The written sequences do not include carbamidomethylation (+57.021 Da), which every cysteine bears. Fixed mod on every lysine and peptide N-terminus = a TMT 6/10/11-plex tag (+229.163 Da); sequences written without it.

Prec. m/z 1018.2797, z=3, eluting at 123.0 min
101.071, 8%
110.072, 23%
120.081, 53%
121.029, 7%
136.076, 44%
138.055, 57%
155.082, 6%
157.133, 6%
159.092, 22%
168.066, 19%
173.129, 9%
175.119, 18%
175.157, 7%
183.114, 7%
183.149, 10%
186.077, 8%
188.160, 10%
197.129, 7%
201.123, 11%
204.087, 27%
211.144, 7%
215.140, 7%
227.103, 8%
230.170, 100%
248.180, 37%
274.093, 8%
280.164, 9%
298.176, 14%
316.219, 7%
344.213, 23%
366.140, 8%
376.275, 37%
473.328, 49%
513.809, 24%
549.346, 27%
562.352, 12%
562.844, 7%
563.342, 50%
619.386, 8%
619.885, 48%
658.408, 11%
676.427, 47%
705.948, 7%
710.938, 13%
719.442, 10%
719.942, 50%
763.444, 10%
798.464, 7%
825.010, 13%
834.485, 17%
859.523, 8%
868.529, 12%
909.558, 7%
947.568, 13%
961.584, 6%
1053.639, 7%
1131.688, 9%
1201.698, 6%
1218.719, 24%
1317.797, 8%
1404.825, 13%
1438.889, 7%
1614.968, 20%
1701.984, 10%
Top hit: NPNKNVILSPLSVSIALAFLSLGAR, firm, 99%
Theoretical neutral mass: 3051.8214 Da; Matched intensity: 58%; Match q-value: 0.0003
Ion assignments: Imm-F 120.08; internal LS-CO 173.13; y(1) 175.12; internal LS-H2O 183.11; internal PL-CO 183.15; internal LS 201.12; internal PL 211.14; whole tag 230.17; internal LSP-H2O 280.16; internal LSP 298.18; a(1) 316.22; b(1) 344.21; b(5)(2+) 513.81; b(6)(2+) 563.34; b(7)(2+) 619.89; b(8)(2+) 676.43; b(9)-H2O(2+) 710.94; b(9)(2+) 719.94; y(7) 763.44; b(11)(2+) 825.01; y(8) 834.49; b(12)-H2O(2+) 859.52; b(12)(2+) 868.53; y(9) 947.57; b(14)(2+) 961.58; b(16)(2+) 1053.64; y(11) 1131.69; y(12)-NH3 1201.70; y(12) 1218.72; y(13) 1317.80; y(14) 1404.83; b(9) 1438.89; y(16) 1614.97; y(17) 1701.98

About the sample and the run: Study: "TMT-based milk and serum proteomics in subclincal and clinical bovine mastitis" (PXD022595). Organism of origin: Bos taurus. Recorded for this sample: material: serum. Digestion was done with trypsin. Mass spectrometer: Q Exactive.